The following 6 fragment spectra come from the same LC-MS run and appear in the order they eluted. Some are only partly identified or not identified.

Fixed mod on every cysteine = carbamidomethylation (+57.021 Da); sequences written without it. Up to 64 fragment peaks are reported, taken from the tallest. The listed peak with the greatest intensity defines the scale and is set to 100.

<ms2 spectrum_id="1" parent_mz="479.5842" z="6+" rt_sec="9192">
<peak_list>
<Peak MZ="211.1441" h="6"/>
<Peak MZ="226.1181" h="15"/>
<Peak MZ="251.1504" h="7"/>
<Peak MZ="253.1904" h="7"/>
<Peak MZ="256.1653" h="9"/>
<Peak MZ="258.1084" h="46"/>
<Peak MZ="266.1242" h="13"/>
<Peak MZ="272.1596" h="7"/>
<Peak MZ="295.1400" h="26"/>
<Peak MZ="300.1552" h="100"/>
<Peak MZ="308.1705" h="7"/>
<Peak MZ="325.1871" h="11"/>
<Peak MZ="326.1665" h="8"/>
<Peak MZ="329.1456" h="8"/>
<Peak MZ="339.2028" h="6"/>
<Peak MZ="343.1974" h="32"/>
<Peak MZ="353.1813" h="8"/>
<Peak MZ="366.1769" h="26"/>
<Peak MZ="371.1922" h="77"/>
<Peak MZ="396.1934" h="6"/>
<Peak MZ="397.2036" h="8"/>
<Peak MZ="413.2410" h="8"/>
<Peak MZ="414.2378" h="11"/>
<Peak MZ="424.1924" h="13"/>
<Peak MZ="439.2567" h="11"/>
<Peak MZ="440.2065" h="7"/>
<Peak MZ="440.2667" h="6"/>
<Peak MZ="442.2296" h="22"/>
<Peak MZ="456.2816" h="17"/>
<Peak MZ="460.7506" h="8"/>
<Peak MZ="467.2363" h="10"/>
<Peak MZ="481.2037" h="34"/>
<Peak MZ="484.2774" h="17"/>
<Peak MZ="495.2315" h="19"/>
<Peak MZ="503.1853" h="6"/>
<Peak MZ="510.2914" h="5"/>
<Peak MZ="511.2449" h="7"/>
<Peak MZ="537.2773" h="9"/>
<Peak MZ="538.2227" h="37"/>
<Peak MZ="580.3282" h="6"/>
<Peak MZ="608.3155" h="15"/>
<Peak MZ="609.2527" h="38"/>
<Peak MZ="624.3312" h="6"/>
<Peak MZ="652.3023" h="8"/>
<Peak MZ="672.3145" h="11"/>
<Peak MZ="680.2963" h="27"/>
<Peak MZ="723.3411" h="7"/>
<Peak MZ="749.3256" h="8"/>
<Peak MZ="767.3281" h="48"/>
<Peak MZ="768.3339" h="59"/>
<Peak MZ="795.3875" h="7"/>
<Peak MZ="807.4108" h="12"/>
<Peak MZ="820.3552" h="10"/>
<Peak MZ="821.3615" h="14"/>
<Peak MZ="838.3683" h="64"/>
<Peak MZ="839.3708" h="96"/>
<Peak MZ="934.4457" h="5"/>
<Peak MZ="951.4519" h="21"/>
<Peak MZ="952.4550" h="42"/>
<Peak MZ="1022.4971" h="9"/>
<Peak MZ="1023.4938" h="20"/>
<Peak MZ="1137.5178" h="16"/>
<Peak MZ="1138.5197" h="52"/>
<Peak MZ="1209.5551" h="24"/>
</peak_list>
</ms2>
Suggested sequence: IADALASAAGHLDDLPGALSALSDLHAHK and a sodium ion in place of a proton (+21.982 Da), position not fixed by the fragments (prob. 0.40)
Explained peaks:
m/z 272.16: a3
m/z 300.16: b3
m/z 343.20: a4
m/z 353.18: b4-H2O
m/z 371.19: b4
m/z 456.28: a5
m/z 460.75: y8²⁺
m/z 484.28: b5
m/z 624.33: b7-H2O
m/z 672.31: b14²⁺
m/z 807.41: y7

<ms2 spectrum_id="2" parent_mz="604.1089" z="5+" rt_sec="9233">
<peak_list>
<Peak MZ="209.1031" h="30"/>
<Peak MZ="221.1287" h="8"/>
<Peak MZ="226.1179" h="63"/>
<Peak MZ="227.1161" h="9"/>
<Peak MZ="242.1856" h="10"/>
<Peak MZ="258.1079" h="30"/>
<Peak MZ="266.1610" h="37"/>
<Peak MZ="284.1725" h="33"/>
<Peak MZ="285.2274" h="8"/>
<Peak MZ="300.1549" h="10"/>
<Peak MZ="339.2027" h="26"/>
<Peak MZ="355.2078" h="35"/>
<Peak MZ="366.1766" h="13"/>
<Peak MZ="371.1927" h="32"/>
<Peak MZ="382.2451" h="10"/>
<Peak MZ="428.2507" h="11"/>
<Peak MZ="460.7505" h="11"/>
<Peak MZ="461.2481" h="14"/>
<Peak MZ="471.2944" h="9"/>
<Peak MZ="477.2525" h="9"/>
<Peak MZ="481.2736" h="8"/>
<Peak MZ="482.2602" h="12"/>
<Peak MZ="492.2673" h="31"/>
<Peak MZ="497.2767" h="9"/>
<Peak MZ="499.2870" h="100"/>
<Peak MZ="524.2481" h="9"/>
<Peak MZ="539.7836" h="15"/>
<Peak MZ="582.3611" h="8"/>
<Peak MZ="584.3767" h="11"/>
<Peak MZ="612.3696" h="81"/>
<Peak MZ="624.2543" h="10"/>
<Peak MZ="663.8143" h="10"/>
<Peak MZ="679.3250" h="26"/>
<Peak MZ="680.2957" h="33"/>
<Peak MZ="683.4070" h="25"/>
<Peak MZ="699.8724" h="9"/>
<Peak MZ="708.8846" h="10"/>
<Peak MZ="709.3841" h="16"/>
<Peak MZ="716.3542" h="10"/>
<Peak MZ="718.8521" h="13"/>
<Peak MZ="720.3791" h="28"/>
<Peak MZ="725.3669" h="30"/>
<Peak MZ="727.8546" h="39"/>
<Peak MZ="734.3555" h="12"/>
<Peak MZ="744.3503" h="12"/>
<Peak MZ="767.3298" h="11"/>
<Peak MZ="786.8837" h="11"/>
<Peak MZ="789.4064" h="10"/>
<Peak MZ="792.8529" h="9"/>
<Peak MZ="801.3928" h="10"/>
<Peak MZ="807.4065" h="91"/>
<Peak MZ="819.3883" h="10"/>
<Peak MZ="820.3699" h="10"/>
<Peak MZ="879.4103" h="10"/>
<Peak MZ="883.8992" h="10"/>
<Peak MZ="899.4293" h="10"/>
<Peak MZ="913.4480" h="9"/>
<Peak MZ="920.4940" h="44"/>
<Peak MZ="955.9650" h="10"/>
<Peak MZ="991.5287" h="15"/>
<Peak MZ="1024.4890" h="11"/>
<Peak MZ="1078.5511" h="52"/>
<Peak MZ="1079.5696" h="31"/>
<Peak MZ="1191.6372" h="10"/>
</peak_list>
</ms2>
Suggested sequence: KIADALASAAGHLDDLPGALSALSDLHAHK, carrying a calcium ion in place of two protons (+37.947 Da) at an undetermined site (prob. 0.90)
Explained peaks:
m/z 209.10: internal-HA
m/z 226.12: internal-PGA
m/z 242.19: b2
m/z 258.11: internal-ADA
m/z 266.16: y2-H2O
m/z 284.17: y2
m/z 285.23: a3
m/z 300.15: internal-IAD
m/z 339.20: internal-LPGA
m/z 355.21: y3
m/z 366.18: internal-DLH
m/z 371.19: internal-IADA
m/z 428.25: b4
m/z 460.75: y8²⁺
m/z 471.29: a5
m/z 481.27: b5-H2O
m/z 482.26: b5-NH3
m/z 492.27: y4
m/z 499.29: b5
m/z 539.78: y10²⁺
m/z 584.38: a6
m/z 612.37: b6
m/z 683.41: b7
m/z 699.87: y14-H2O²⁺
m/z 708.88: y14²⁺
m/z 709.38: y14²⁺ M+1
m/z 720.38: y6
m/z 744.35: b15²⁺
m/z 789.41: y7-H2O
m/z 807.41: y7
m/z 899.43: y17²⁺
m/z 913.45: b19²⁺
m/z 920.49: y8
m/z 955.97: y18²⁺
m/z 991.53: y9
m/z 1024.49: y19²⁺
m/z 1078.55: y10
m/z 1191.64: y11

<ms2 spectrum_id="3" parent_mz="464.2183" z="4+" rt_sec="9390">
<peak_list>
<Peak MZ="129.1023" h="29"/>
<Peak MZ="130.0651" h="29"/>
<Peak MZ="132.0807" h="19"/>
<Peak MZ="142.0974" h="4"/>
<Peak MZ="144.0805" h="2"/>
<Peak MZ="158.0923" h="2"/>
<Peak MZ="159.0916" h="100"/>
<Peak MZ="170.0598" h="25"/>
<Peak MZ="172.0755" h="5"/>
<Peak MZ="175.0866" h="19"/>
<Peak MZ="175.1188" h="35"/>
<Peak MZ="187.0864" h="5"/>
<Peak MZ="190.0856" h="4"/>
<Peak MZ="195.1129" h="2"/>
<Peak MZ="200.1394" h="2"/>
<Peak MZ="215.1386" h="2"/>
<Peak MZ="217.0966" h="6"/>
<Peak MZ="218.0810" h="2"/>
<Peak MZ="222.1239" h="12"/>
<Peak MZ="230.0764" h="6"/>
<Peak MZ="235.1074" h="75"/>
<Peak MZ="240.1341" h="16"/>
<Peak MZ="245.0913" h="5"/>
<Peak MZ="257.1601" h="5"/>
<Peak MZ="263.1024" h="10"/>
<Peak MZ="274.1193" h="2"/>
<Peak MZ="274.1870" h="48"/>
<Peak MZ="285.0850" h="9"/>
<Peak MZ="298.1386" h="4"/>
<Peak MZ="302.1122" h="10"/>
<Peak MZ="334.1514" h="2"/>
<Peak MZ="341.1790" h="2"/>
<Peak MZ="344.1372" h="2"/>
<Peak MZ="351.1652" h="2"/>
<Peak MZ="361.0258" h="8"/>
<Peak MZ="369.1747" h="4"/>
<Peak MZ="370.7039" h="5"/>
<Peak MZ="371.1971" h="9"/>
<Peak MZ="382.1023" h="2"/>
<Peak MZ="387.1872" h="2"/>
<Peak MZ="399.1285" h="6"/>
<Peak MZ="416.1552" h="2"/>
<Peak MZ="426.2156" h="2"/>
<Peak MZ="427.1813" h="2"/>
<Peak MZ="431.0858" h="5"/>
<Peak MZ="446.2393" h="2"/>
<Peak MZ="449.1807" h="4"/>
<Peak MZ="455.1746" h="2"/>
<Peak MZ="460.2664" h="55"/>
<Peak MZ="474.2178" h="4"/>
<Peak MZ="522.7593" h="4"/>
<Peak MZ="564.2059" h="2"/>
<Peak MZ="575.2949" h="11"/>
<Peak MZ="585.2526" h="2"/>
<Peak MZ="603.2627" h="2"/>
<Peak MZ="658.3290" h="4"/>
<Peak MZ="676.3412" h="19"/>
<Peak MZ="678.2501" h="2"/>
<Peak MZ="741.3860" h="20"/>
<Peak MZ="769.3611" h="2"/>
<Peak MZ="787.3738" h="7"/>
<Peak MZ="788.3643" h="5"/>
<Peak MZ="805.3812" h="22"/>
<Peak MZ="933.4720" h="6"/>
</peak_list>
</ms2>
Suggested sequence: DFWDNLEKETDWVR via the M+1 peak (prob. 0.99)
Formula: C84H117N21O27; Cleavages seen: 11 of 13; Order not shown by the fragments: D1-F2, L6-E7
Explained peaks:
m/z 158.09: y1-NH3
m/z 159.09: immonium W
m/z 175.12: y1
m/z 222.12: y3-NH3²⁺
m/z 230.08: internal-DN
m/z 235.11: a2
m/z 245.09: b2-H2O
m/z 257.16: y2-NH3
m/z 263.10: b2
m/z 274.12: internal-WD-CO
m/z 274.19: y2
m/z 302.11: internal-WD
m/z 369.17: internal-EKE-H2O
m/z 387.19: internal-EKE
m/z 416.16: internal-WDN
m/z 449.18: b3
m/z 460.27: y3
m/z 474.22: internal-KETD
m/z 522.76: y8-H2O²⁺
m/z 564.21: b4
m/z 575.29: y4
m/z 658.33: y5-H2O
m/z 676.34: y5
m/z 678.25: b5
m/z 787.37: y6-H2O
m/z 805.38: y6
m/z 933.47: y7

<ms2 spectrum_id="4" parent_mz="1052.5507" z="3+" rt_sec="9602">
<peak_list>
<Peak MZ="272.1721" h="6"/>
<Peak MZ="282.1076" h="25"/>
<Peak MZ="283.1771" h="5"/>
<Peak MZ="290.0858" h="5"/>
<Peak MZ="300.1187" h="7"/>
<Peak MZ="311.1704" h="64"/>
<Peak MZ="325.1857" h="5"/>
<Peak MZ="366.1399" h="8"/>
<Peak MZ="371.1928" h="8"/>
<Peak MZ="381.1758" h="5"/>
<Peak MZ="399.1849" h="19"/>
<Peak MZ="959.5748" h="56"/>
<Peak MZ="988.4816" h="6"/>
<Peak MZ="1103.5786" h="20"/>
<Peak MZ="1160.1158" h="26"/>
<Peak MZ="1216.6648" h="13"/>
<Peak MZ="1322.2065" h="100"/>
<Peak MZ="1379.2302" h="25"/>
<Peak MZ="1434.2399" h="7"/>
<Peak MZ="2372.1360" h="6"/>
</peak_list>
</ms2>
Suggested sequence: DSPVNPNILNWQALNYEIN[Deamidated]GYVVIRPR (prob. 0.80)
Explained peaks:
m/z 272.17: y2
m/z 282.11: b3-H2O
m/z 300.12: b3
m/z 311.17: internal-PVN
m/z 325.19: internal-PNI
m/z 371.19: a4
m/z 381.18: b4-H2O
m/z 399.18: b4
m/z 959.57: y8
m/z 1103.58: y18²⁺
m/z 1160.12: y19²⁺
m/z 1216.66: y20²⁺
m/z 1322.21: y22²⁺
m/z 1379.23: y23²⁺

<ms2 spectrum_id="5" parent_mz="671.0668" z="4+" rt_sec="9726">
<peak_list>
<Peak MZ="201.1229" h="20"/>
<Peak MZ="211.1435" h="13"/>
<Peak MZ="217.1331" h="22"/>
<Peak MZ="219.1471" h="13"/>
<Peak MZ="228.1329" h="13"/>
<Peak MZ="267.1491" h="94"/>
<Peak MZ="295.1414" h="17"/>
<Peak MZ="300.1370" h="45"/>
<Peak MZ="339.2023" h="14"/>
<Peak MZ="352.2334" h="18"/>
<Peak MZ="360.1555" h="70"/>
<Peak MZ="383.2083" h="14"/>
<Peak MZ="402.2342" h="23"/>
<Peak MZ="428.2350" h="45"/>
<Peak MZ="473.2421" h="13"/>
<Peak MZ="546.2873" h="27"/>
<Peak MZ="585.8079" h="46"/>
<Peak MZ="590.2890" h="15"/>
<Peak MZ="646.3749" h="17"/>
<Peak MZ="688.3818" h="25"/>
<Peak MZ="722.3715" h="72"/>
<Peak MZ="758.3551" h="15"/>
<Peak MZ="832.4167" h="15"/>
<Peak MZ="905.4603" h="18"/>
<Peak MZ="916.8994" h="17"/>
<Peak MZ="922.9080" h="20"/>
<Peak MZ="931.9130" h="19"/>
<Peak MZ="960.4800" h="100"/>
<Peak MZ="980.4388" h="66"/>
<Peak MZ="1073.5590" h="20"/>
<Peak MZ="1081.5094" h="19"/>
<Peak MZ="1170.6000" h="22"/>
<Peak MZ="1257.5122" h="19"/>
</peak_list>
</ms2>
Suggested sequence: FFKPAMPFDLMVFVTNPDGSPASK plus a potassium ion in place of a proton (+37.956 Da), site not determined (prob. 0.40)
Explained peaks:
m/z 267.15: a2
m/z 295.14: b2
m/z 300.14: internal-PAM
m/z 402.23: y4
m/z 546.29: y6
m/z 722.37: b6
m/z 758.36: y8
m/z 922.91: y17-H2O²⁺
m/z 931.91: y17²⁺
m/z 980.44: y18²⁺
m/z 1081.51: y20²⁺

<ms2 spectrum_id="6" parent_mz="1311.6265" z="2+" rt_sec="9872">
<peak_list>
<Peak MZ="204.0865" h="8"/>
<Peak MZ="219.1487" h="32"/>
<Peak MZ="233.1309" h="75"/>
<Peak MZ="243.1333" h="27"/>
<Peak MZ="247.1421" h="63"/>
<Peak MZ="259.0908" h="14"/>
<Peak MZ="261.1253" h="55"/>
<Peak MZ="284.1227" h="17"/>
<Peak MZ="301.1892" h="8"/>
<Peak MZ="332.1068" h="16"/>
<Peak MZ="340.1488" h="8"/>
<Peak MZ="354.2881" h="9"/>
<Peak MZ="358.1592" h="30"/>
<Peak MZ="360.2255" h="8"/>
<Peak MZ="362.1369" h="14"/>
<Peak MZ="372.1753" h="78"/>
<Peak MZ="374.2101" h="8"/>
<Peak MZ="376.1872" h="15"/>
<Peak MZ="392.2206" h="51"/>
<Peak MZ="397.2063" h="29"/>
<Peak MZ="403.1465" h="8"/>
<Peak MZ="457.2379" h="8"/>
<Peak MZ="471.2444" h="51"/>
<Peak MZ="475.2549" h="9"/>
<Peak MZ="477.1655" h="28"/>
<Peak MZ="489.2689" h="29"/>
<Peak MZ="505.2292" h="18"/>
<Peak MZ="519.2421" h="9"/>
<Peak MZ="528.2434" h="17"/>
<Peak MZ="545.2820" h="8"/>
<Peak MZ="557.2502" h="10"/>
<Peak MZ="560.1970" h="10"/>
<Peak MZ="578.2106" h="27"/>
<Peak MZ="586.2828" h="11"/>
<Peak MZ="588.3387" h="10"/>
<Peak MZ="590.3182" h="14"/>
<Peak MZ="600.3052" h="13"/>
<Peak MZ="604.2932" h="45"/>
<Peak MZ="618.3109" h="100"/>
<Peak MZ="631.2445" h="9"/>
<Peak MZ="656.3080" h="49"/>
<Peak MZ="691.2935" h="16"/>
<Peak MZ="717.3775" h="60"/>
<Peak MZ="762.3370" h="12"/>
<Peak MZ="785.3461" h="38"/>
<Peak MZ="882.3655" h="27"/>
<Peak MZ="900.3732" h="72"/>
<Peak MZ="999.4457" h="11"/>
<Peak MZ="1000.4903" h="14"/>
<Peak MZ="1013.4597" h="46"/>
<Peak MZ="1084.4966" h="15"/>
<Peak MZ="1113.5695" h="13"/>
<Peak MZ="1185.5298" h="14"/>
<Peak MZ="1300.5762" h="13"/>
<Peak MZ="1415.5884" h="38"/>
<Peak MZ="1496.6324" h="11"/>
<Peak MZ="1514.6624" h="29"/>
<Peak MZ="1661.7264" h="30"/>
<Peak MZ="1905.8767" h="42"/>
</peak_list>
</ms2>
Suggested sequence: FVIEEVPGELMQEDLATDDVM[Oxidation]LL (prob. 0.85) or FVIEEVPGELM[Oxidation]QEDLATDDVMLL (prob. 0.05)
The doubt is over which residue is modified.
Formula: C115H184N24O41S2; Cleavages seen: 8 of 22; Protein match: Gelsolin (GSN, Q3SX14); Location: 628-650; Termini: one end was not made by the enzyme; Order not shown by the fragments: F1-V2, P7-E9, M11-V20, M21-L23
Explained peaks for the first candidate:
m/z 219.15: a2
m/z 247.14: b2
m/z 284.12: internal-PGE
m/z 332.11: internal-TDD
m/z 340.15: internal-EEV-H2O
m/z 358.16: internal-EEV
m/z 360.23: b3
m/z 362.14: internal-DVM[Oxidation]
m/z 372.18: internal-IEE
m/z 374.21: y3-H2O
m/z 392.22: y3
m/z 397.21: internal-PGEL
m/z 403.15: internal-ATDD
m/z 471.24: internal-VIEE
m/z 477.17: internal-DDVM[Oxidation]
m/z 489.27: b4
m/z 528.24: internal-PGELM
m/z 590.32: a5
m/z 600.31: b5-H2O
m/z 618.31: b5
m/z 656.31: internal-PGELMQ
m/z 717.38: b6
m/z 1000.49: b9
m/z 1113.57: b10
m/z 1905.88: y17

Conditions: Digestion of the proteins employed trypsin. Instrument = Q Exactive Plus.